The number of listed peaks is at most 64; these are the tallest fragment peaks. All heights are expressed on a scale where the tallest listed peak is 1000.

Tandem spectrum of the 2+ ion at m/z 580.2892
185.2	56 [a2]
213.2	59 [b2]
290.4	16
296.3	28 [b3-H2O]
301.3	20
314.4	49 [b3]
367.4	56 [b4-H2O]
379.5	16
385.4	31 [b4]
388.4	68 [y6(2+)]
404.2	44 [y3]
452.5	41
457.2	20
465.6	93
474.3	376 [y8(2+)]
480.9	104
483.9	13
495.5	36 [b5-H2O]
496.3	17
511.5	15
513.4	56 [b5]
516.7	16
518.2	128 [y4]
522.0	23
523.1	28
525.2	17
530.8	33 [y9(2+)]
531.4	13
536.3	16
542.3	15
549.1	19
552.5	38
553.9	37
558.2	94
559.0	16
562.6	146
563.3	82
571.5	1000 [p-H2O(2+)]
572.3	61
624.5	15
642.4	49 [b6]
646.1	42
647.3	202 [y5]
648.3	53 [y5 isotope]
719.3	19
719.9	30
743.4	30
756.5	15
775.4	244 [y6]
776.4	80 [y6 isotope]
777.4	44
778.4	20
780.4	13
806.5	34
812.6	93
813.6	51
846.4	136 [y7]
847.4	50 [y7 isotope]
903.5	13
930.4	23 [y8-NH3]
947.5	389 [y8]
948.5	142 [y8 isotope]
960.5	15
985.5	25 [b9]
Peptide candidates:
* VLTAQENNDR (confident, 99%)
Mods: none
Chemical formula: C46H78N16O19
Theoretical neutral mass: 1158.5629 Da
Precursor error: +0.8 ppm
Explained intensity: 71%
Cleavages seen: 8 of 9
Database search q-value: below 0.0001
Precursor neutral mass: 1158.564 Da
Residues the ladder does not order: N8-D9

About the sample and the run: The study covers Bathymodiolus thermophilus and Bathymodiolus azoricus. The sample: material: gill tissue. Proteolysis was carried out with trypsin. Low-resolution MS/MS; allow 0.5 m/z on fragment masses.